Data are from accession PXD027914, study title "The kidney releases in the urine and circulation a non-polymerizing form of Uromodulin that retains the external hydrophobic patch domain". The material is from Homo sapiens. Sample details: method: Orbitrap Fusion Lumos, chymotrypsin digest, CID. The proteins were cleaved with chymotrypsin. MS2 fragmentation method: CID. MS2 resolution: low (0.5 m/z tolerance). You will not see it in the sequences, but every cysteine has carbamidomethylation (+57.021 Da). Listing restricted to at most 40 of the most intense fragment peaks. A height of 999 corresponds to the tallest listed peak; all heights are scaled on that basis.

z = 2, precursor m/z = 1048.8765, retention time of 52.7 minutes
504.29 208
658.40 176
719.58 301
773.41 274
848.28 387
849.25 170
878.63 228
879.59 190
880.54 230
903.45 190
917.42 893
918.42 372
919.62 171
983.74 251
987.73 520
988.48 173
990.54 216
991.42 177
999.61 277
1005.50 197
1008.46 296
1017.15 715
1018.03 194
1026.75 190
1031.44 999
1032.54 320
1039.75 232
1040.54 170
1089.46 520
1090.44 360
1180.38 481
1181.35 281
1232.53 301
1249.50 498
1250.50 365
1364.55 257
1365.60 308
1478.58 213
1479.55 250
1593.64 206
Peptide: VCDEDNDCGDGSDELM(ox)HL
Confidence: 0.99
Other candidates: nothing close
Elemental formula: C79H121N23O38S3; Precursor error: -1.0 ppm; Explained intensity: 52%; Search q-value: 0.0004; From protein: Low-density lipoprotein receptor-related protein 2 (LRP2, P98164); Observed mass: 2095.738 Da; Order taken from the database: C2-E4, G9-D10, G11-S12, E14-L18
What each peak is:
504.29 208 b4
658.40 176 y5
719.58 301 ?
773.41 274 y6
848.28 387 b7
849.25 170 b7 13C
878.63 228 ?
879.59 190 ?
880.54 230 ?
903.45 190 ?
917.42 893 y8
918.42 372 y8 13C
919.62 171 ?
983.74 251 ?
987.73 520 ?
988.48 173 ?
990.54 216 y17-H2O 2+
991.42 177 ?
999.61 277 y17 2+
1005.50 197 ?
1008.46 296 b8
1017.15 715 ?
1018.03 194 ?
1026.75 190 ?
1031.44 999 ?
1032.54 320 ?
1039.75 232 parent-H2O 2+
1040.54 170 ?
1089.46 520 y10
1090.44 360 y10 13C
1180.38 481 b10
1181.35 281 b10 13C
1232.53 301 ?
1249.50 498 y11
1250.50 365 y11 13C
1364.55 257 y12
1365.60 308 ?
1478.58 213 y13
1479.55 250 ?
1593.64 206 y14